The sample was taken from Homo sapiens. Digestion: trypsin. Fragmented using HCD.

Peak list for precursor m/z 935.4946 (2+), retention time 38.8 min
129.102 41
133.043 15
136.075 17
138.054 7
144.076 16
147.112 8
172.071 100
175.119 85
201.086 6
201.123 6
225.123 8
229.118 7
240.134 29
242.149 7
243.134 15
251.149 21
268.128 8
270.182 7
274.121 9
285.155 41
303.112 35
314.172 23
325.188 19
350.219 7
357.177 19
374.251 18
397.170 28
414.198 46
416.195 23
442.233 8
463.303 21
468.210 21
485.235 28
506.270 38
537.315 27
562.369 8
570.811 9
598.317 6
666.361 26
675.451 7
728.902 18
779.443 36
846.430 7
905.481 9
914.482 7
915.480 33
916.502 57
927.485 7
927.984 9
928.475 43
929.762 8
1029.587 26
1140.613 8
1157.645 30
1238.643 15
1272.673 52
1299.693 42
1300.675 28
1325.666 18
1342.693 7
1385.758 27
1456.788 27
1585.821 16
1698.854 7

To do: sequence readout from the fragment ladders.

Neutral mass 1868.975 Da (precursor m/z 935.4946, 2+).

Stepping through the y ions from the C-terminus, beginning from water plus a proton (19.018):
y1 175.119: +156.101 = R
y3 374.251: +199.132 = maybe A + K; order not shown
y4 537.315: +163.064 = Y
y5 666.361: +129.046 = E
y6 779.443: +113.082 = L/I
y7 916.502: +137.059 = H
y8 1029.587: +113.085 = L/I
y9 1157.645: +128.058 = Q
y10 1272.673: +115.028 = D
y11 1385.758: +113.085 = L/I
y12 1456.788: +71.030 = A
y13 1585.821: +129.033 = E
Last y ion to MH+: 284.16 = maybe Q + R; order not shown

b series read N-terminus first; origin at a proton (1.007):
b(n) 172.071: +171.064 = maybe G + N; order not shown
b(n) 285.155: +113.084 = L/I
b(n) 414.198: +129.043 = E
b(n) 485.235: +71.037 = A
b(n) 598.317: +113.082 = L/I

What the steps support is <gap 171.064>LEALDQLHLEY<gap 199.132>R; they leave the rest open. Mass does not tell L from I, so L stands for either.

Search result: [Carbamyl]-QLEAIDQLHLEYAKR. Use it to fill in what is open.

- [Carbamyl]-Q: calculated 171.064, observed 171.064
- AK: calculated 199.132, observed 199.132
The peptide's calculated mass is 1868.974 Da.

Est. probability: 0.99
Peak annotations:
136.08	immonium Y
144.08	a1
172.07	b1
175.12	y1
201.09	internal EA
201.12	internal ID-CO
225.12	internal LE-H2O
229.12	internal ID
242.15	internal QL
243.13	internal LE
251.15	internal LH
268.13	b2-NH3
285.16	b2
314.17	internal LEA
357.18	internal IDQ
374.25	y3
397.17	b3-NH3
414.20	b3
468.21	b4-NH3
485.24	b4
537.32	y4
570.81	y9-NH3 2+
598.32	b5
666.36	y5
728.90	y12 2+
779.44	y6
916.50	y7
1029.59	y8
1140.61	y9-NH3
1157.65	y9
1272.67	y10
1385.76	y11
1456.79	y12
1585.82	y13